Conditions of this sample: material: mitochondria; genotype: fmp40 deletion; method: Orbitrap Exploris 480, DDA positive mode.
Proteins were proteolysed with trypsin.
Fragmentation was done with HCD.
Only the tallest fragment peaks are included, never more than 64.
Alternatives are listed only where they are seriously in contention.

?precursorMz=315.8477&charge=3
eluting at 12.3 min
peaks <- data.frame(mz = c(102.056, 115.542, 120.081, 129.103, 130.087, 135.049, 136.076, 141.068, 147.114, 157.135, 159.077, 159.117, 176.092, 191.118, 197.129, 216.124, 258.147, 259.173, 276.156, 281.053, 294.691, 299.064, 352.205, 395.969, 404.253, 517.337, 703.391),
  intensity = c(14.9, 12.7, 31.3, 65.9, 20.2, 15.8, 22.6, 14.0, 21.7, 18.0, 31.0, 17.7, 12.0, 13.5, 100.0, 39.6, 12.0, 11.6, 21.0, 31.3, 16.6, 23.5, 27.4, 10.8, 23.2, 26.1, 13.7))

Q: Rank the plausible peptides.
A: {"ELDALKEK": "99%"}

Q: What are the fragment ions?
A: 102.056 is a1+, 129.103 is y1-H2O+, 130.087 is y1-NH3+, 147.114 is y1+, 258.147 is y2-H2O+, 259.173 is y4++, 276.156 is y2+, 294.691 is y5++, 352.205 is y6++, 404.253 is y3+, 517.337 is y4+

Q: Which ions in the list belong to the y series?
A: y1, y2, y3, y4, y5 and y6.

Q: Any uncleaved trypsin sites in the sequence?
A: Yes, 1; the enzyme did not cut after K6.